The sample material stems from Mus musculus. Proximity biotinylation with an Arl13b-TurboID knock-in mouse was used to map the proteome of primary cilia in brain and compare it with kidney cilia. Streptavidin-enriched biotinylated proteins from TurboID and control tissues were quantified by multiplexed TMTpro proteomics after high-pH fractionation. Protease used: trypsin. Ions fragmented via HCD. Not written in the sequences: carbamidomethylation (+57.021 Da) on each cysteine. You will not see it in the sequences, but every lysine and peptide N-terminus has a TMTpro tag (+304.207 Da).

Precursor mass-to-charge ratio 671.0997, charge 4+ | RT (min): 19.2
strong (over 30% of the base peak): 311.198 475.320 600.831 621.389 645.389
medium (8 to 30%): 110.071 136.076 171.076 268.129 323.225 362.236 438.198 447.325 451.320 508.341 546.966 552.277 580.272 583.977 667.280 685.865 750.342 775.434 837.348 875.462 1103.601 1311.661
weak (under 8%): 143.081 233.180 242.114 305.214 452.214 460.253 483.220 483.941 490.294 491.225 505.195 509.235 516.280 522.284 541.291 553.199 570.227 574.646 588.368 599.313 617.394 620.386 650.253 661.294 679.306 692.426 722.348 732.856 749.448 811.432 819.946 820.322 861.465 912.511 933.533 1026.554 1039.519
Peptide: GLP(ox)GPP(ox)GNNGNP(ox)GPP(ox)GPSGAP(ox)GK, 70%
Peaks accounted for:
621.389 → y3
645.389 → b4
311.198 → y3^2+
475.320 → b2
600.831 → y10^2+
508.341 → y2
451.320 → y1
362.236 → b1
171.076 → int(P(ox)G)
438.198 → int(P(ox)GPP(ox)G)
447.325 → a2
268.129 → int(P(ox)GP)
685.865 → y12^2+
1311.661 → b11
1103.601 → y9
143.081 → int(P(ox)G-CO)
749.448 → y5
1026.554 → b8
933.533 → y7
305.214 → tag ion
617.394 → a4
509.235 → int(PP(ox)GPSG)
692.426 → y4
912.511 → b7
588.368 → b3
570.227 → int(P(ox)GNNGN)
242.114 → int(GPS)
483.220 → int(P(ox)GPSGA)
452.214 → int(PP(ox)GPS)